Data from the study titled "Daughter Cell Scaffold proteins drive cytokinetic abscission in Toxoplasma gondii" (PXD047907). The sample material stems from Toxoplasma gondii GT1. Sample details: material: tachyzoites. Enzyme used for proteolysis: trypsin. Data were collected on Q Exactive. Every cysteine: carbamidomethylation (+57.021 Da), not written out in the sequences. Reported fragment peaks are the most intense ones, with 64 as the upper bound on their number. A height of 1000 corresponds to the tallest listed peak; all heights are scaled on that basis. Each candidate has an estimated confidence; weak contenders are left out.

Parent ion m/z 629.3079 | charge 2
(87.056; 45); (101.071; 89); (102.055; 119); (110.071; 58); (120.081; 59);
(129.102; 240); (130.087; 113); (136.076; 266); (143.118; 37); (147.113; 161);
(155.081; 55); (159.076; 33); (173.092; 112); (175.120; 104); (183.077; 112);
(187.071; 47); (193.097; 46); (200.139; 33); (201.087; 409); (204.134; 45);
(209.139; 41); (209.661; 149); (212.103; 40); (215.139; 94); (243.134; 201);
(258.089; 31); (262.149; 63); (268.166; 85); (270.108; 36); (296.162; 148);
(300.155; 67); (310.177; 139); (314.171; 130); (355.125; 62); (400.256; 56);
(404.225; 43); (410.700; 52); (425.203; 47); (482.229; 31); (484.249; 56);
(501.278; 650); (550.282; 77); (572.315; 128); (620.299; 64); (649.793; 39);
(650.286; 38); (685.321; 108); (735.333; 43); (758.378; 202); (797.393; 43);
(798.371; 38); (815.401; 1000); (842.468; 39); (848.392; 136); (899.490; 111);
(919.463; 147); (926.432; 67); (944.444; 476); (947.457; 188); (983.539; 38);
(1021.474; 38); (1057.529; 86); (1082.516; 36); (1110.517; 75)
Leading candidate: EALEGEGAPAASR (prob. 0.99)
Calculated monoisotopic mass: 1256.5997 Da | Error: +1.2 ppm | Intensity explained: 60% | Bond coverage: 9 of 12 | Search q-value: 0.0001
Ion assignments: a(1) = 102.055; AS internal = 159.076; a(2) = 173.092; y(1) = 175.120; b(2)-H2O = 183.077; EG internal = 187.071; b(2) = 201.087; LE-CO internal = 215.139; LE internal = 243.134; y(2) = 262.149; b(3)-H2O = 296.162; LEG internal = 300.155; b(3) = 314.171; y(4) = 404.225; b(4)-H2O = 425.203; b(5)-H2O = 482.229; y(5)-NH3 = 484.249; y(5) = 501.278; y(6) = 572.315; precursor-H2O++ = 620.299; y(8) = 758.378; y(9)-H2O = 797.393; y(9)-NH3 = 798.371; y(9) = 815.401; y(10)-H2O = 926.432; y(10) = 944.444; y(11) = 1057.529